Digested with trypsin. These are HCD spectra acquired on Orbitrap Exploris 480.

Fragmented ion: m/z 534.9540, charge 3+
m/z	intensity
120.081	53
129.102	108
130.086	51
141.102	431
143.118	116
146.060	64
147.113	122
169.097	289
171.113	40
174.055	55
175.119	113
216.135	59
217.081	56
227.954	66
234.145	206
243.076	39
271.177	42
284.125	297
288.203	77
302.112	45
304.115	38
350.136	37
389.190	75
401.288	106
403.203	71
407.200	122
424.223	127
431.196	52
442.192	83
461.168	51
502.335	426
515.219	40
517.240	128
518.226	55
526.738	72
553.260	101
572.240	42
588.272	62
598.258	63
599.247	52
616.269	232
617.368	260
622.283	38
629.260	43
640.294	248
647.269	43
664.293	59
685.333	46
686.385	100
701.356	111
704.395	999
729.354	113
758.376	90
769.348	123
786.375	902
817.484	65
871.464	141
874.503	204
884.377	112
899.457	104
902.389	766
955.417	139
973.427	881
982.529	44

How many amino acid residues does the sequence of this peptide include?
Number of residues: 14.

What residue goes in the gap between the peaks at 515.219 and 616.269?
Subtraction gives 101.050, which matches the residue mass of threonine (T) (101.048).

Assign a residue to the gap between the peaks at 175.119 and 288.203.
Observed 113.084, residue mass 113.084, matched to leucine or isoleucine (L/I).

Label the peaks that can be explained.
175.119 (y1+); 288.203 (y2+); 401.288 (y3+); 502.335 (y4+); 617.368 (y5+); 704.395 (y6+); 817.484 (y7+); 874.503 (y8+); 515.219 (b4+); 616.269 (b5+); 729.354 (b6+); 786.375 (b7+); 899.457 (b8+); 271.177 (y2-NH3+); 686.385 (y6-H2O+); 598.258 (b5-H2O+); 599.247 (b5-NH3+); 769.348 (b7-NH3+); 588.272 (a5+); 701.356 (a6+); 758.376 (a7+); 871.464 (a8+); 143.118 (LG-CO internal); 171.113 (LG internal); 217.081 (DT internal); 304.115 (SDT internal)

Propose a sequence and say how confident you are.
1) NDRETLGISDTLIR (very strong, 99%)

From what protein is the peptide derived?
Cystathionine gamma-lyase (GW7_08730, G5C4T8, Heterocephalus glaber), residues 398 to 411; the same sequence is also encoded elsewhere (other genes: 1).